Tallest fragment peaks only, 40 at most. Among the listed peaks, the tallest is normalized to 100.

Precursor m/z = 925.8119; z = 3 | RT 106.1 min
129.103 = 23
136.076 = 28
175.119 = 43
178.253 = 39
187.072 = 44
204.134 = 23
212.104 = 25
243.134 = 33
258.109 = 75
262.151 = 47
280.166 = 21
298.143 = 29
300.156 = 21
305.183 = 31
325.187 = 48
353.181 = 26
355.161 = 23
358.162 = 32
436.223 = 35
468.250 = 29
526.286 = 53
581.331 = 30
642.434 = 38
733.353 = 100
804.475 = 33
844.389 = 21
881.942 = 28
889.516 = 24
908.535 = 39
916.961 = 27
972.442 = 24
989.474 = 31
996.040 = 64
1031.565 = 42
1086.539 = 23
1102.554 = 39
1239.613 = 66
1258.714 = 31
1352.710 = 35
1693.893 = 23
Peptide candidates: {"EGALEDVAPTVLDILHIQQPAEMTGK": 0.99}
PTMs: none; Molecular formula: C121H199N31O41S; Backbone bonds with an ion: 13 of 25; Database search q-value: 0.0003; Neutral mass: 2774.414 Da; Stretches of unproven order: E1-G2, L4-V7, P9-V11, L12-I14, P20-E22, G25-K26
Assigned peaks: [(129.103, "y1-18"), (187.072, "b2"), (204.134, "y2"), (243.134, "LE internal"), (258.109, "b3"), (305.183, "y3"), (353.181, "b4-18"), (358.162, "LED internal"), (436.223, "y4"), (526.286, "PTVLD internal"), (733.353, "y7"), (844.389, "y8-17"), (972.442, "y9-17"), (989.474, "y9"), (996.040, "y18^2+"), (1031.565, "y19^2+"), (1102.554, "y10"), (1239.613, "y11"), (1352.710, "y12"), (1693.893, "y15")]

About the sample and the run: Sample origin: Moorella thermoacetica ATCC 39073. Sample details: strain: ATCC 39073. Digestion: trypsin. The mass spectrometer used was Orbitrap Fusion Lumos, with HCD as the fragmentation method.